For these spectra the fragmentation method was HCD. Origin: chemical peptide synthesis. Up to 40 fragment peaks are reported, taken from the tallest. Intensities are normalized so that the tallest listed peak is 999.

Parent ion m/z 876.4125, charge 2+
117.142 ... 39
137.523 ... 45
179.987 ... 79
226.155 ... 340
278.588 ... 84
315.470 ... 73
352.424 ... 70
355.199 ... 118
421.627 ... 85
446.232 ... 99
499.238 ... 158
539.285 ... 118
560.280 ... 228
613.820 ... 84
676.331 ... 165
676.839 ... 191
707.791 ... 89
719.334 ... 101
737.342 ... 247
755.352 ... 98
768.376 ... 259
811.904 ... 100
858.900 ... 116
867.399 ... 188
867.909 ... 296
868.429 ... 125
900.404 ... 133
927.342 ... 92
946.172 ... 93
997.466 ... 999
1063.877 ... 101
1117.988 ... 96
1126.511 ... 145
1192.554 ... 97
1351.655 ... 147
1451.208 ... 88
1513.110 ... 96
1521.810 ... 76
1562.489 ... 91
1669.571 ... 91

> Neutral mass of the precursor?
By the relation M = (m/z − 1.00728) × 2, M is 1750.810 Da.

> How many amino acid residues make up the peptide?
Peptide length = 16 residues.

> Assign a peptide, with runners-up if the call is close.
{"ESPSPKEPPQDNPSSR": "99%"}

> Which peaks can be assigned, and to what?
226.155 [int. PK], 355.199 [int. PKE], 446.232 [y4+], 499.238 [y9++], 560.280 [y5+], 676.331 [y12++], 737.342 [b7-H2O+], 755.352 [b7+], 768.376 [y14++], 811.904 [y15++], 867.399 [prec-H2O++], 867.909 [prec-NH3++], 900.404 [y8+], 997.466 [y9+], 1126.511 [y10+], 1192.554 [b11+], 1351.655 [y12+]

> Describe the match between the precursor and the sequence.
Referenced to the computed m/z of 876.4134, the error is -1.0 ppm.

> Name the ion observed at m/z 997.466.
The ion at m/z 997.466 is y9+, corresponding to the last 9 residues (PPQDNPSSR), charge 1+.